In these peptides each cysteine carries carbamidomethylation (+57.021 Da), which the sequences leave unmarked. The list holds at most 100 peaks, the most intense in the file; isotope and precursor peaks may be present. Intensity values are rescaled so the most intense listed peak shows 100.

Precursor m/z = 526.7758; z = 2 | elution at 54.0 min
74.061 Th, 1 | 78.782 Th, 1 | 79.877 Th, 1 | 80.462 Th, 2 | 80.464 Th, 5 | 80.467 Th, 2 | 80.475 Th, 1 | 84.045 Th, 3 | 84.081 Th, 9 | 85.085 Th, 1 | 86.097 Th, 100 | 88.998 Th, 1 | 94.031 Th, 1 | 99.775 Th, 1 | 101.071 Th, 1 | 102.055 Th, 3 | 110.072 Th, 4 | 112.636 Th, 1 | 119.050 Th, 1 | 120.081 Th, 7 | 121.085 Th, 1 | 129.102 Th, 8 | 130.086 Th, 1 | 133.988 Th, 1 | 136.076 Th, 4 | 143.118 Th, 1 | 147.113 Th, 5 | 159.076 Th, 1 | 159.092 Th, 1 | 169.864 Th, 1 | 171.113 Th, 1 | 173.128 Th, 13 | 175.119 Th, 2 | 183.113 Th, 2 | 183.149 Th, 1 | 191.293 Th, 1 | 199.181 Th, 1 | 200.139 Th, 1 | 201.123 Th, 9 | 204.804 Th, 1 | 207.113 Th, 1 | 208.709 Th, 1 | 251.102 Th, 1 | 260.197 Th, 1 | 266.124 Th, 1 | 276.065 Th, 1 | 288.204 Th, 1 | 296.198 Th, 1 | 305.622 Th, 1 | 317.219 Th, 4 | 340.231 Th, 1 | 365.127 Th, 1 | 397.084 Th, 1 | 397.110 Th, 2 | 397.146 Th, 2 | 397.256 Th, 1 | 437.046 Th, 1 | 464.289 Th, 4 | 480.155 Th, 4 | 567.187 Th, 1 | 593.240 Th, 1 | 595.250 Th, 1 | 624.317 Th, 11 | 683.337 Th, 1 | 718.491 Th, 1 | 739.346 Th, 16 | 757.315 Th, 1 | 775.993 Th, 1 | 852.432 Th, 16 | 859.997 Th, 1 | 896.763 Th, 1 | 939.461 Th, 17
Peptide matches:
1. ISIDCFGIK (99%)
PTMs: only the fixed ones
Chemical formula: C47H77N11O14S
Calculated monoisotopic mass: 1051.5372 Da
Precursor error: -0.2 ppm
Matched intensity: 78%
Order not fixed by the main ion series: none
Peak annotations:
86.097  L/I immonium
939.461  y8
739.346  y6
852.432  y7
173.128  a2
624.317  y5
84.081  K-NH3 immonium
201.123  b2
129.102  y1-H2O
120.081  F immonium
147.113  y1
464.289  y4
317.219  y3
480.155  internal-DCFG
183.113  b2-H2O
130.086  y1-NH3
365.127  internal-CFG
276.065  internal-DC
260.197  y2
143.118  internal-GI-CO
296.198  b3-H2O
171.113  internal-GI
121.085  F immonium 13C
85.085  K-NH3 immonium 13C

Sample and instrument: Origin (species): Schistosoma mansoni. Recorded for this sample: material: esophageal fragment; time: adult, 45 days after mouse infection. The protein sample was treated with trypsin for digestion.